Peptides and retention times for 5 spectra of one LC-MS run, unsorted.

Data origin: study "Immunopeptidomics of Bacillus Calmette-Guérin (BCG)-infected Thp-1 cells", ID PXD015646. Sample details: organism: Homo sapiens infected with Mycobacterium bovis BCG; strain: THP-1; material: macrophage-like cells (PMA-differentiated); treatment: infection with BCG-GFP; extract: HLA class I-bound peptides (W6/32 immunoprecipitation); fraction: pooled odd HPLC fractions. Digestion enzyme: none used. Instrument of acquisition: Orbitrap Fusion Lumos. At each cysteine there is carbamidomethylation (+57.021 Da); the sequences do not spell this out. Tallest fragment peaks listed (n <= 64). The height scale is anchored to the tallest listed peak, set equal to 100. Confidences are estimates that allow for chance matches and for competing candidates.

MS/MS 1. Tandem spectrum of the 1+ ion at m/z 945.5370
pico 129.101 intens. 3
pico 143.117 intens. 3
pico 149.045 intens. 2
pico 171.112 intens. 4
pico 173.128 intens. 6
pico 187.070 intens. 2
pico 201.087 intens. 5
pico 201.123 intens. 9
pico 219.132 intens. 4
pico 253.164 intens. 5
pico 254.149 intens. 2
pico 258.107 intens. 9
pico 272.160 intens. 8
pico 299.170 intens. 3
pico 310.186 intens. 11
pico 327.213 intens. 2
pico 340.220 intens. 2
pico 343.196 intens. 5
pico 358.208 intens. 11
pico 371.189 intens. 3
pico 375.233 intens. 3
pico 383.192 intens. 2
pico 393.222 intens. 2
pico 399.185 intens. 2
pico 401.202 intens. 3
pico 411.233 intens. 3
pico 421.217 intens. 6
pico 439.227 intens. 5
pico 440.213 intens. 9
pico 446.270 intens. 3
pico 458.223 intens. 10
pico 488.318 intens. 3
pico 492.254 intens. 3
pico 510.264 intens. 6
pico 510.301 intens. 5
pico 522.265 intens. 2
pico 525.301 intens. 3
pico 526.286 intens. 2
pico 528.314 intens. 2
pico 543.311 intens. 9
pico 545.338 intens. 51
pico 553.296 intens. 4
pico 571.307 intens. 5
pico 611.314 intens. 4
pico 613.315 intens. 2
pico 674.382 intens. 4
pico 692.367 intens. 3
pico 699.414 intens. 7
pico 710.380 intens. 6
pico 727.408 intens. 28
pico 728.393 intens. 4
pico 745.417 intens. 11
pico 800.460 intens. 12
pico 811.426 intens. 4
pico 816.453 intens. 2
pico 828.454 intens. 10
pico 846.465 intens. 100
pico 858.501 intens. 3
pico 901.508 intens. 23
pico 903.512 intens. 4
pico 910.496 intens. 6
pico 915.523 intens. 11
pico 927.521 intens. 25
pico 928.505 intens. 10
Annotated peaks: {"545.338": "y5", "727.408": "b7", "927.521": "p-18", "800.460": "a8", "745.417": "y7", "828.454": "b8", "458.223": "b5", "928.505": "p-17", "201.123": "b2", "543.311": "a6", "440.213": "b5-18", "258.107": "int AEG", "272.160": "b3", "699.414": "a7", "710.380": "b7-17", "173.128": "a2", "201.087": "int AE", "571.307": "b6", "674.382": "y6", "728.393": "y7-17", "171.112": "int GL", "811.426": "b8-17", "553.296": "b6-18", "219.132": "y2", "375.233": "y3", "858.501": "y8", "371.189": "int LAEG", "401.202": "b4", "143.117": "int GL-28", "488.318": "y4", "383.192": "b4-18", "327.213": "int GLR", "528.314": "y5-17", "187.070": "int EG"}
Assignment: SLAEGLRTV
Estimated confidence: 99%
RT (min): 49.4

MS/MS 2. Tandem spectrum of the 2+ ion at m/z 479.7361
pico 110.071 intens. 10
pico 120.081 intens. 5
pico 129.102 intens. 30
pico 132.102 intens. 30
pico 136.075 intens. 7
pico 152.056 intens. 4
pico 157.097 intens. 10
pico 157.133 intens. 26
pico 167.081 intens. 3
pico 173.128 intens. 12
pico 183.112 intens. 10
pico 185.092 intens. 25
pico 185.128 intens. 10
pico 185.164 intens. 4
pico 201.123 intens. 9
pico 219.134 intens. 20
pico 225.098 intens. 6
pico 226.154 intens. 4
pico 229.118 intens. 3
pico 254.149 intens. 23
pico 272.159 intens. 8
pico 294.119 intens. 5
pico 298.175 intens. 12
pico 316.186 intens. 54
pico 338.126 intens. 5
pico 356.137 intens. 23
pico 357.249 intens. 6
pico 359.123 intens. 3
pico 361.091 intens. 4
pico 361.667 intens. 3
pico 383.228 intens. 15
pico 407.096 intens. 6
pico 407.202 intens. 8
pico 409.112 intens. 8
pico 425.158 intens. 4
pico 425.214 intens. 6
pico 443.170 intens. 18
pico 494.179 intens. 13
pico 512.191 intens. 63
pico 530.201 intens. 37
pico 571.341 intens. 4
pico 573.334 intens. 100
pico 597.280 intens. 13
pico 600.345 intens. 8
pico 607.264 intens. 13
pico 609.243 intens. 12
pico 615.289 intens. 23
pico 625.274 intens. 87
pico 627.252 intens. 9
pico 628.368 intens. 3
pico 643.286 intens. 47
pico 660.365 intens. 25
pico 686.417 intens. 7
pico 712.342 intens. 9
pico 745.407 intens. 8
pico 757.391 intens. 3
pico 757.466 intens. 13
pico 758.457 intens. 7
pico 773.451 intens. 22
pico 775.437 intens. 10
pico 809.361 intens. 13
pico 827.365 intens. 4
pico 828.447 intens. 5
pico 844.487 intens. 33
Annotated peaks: {"625.274": "b6-18", "512.191": "b5-18", "316.186": "y3", "643.286": "b6", "530.201": "b5", "132.102": "y1", "185.092": "int PS", "356.137": "b3", "615.289": "a6", "219.134": "y2", "443.170": "b4", "809.361": "b8-18", "298.175": "y3-18", "110.071": "imm(H)", "157.097": "int PS-28", "201.123": "y2-18", "425.214": "int HSSI", "225.098": "int HS", "338.126": "b3-18", "425.158": "b4-18", "827.365": "b8", "167.081": "int PS-18", "361.667": "b7-18^2"}
Assignment: SMHSSIPSI
Estimated confidence: 99%
RT (min): 50.0

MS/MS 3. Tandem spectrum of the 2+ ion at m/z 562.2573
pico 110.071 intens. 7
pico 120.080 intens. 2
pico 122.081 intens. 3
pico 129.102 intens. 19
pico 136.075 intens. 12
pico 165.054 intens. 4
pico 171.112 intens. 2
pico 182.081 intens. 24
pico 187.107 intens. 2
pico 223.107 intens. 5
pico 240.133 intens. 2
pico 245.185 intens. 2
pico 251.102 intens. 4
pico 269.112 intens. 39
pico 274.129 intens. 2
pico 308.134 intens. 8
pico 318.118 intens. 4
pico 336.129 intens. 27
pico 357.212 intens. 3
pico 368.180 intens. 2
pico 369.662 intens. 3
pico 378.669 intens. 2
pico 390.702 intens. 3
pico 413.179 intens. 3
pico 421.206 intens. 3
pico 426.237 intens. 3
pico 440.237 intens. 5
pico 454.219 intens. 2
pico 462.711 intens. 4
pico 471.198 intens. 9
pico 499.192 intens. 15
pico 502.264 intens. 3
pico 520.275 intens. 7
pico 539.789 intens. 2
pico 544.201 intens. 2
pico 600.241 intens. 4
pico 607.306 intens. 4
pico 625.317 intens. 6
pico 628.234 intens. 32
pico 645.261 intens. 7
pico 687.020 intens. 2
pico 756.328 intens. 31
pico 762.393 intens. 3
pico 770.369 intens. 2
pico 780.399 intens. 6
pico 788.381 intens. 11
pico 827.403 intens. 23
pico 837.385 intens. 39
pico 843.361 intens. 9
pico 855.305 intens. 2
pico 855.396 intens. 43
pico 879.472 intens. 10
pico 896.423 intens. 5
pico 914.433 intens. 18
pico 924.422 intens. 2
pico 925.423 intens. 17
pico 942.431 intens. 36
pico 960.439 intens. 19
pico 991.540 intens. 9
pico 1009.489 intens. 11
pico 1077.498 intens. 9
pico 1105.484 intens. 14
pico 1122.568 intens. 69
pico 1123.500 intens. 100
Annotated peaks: {"1123.500": "p", "855.396": "b7", "837.385": "b7-18", "269.112": "y2", "942.431": "b8", "628.234": "b5", "756.328": "b6", "336.129": "b3", "182.081": "y1", "827.403": "a7", "914.433": "a8", "499.192": "b4", "136.075": "imm(Y)", "788.381": "y6", "471.198": "a4", "308.134": "a3", "110.071": "imm(H)", "520.275": "int YEKV", "625.317": "y5", "462.711": "b8-18^2", "607.306": "y5-18", "600.241": "a5", "251.102": "y2-18", "318.118": "b3-18", "421.206": "int YEK", "357.212": "int EKV", "369.662": "b6-18^2", "924.422": "b8-18", "378.669": "b6^2", "187.107": "int VS", "454.219": "y7-18^2", "770.369": "y6-18", "368.180": "y3"}
Assignment: [-17.0265]-QSHYEKVSY
Estimated confidence: 99%
RT (min): 39.4

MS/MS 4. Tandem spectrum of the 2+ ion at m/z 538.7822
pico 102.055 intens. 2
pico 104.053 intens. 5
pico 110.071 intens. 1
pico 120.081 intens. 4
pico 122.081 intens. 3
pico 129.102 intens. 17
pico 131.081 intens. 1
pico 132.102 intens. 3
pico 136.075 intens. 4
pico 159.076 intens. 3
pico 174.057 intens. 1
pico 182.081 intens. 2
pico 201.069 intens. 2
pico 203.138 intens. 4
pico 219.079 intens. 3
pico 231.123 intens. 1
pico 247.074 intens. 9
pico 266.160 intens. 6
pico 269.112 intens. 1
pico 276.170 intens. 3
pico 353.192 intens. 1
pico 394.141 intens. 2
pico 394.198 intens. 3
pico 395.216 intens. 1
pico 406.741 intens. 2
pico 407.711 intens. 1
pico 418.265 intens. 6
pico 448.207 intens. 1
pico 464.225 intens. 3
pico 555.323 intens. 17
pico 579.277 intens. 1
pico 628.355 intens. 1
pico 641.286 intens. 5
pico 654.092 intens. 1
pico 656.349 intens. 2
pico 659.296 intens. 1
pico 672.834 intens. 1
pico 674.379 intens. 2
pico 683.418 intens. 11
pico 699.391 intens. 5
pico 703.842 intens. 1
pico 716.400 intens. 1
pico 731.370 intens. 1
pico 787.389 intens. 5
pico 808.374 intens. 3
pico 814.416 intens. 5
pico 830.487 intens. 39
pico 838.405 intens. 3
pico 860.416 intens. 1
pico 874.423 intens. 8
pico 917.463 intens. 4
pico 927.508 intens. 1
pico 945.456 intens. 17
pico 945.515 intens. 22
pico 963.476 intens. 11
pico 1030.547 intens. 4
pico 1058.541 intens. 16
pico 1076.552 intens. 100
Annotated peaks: {"1076.552": "p", "830.487": "y7", "945.515": "y8", "555.323": "y5", "945.456": "b8", "683.418": "y6", "247.074": "b2", "874.423": "b7", "266.160": "int KH", "418.265": "y4", "641.286": "b5-18", "104.053": "imm(M)", "787.389": "b6", "120.081": "imm(F)", "203.138": "y2", "917.463": "a8", "159.076": "int SA", "219.079": "a2", "464.225": "b8-18^2", "394.198": "b6^2", "276.170": "int FK", "132.102": "y1", "394.141": "b3", "406.741": "y7-18^2", "131.081": "int SA-28", "659.296": "b5", "927.508": "y8-18", "110.071": "imm(H)", "353.192": "int HKS"}
Assignment: MDFKHKSAL
Estimated confidence: 99%
RT (min): 31.7

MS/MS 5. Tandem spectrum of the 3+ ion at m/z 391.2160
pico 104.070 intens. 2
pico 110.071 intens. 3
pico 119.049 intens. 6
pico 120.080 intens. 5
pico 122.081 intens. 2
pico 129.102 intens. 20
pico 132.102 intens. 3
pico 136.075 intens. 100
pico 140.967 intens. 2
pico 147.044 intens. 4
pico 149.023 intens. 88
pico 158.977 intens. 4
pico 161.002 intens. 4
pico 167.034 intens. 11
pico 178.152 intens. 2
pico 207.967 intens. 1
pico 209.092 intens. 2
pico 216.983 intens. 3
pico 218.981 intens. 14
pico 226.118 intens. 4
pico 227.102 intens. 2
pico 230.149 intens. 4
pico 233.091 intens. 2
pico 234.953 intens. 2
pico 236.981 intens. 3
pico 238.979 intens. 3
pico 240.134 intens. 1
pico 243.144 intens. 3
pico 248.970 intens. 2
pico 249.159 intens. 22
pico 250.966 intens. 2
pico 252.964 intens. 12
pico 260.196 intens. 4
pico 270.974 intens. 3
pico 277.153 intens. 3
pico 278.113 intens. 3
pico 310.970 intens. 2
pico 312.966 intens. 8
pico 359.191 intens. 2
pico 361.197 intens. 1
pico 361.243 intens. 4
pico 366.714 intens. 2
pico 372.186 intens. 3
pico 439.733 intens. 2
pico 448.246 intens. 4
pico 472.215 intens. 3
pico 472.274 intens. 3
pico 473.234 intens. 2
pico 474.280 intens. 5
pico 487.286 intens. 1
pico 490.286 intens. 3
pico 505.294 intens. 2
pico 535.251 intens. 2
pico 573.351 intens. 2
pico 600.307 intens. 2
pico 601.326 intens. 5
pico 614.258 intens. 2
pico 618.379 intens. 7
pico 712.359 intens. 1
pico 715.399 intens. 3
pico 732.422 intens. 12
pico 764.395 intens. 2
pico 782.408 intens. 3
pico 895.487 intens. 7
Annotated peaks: {"136.075": "imm(Y)", "249.159": "a2", "732.422": "y6", "895.487": "y7", "618.379": "y5", "448.246": "y7^2", "361.243": "y3", "260.196": "y2", "372.186": "int NKE", "132.102": "y1", "277.153": "b2", "472.274": "y4-18", "490.286": "y4", "715.399": "y6-17", "535.251": "int YNKE", "473.234": "int NKET", "359.191": "int KET", "439.733": "y7-17^2", "366.714": "y6^2", "487.286": "int KETK"}
Assignment: YLYNKETKL
Estimated confidence: 99%
RT (min): 38.2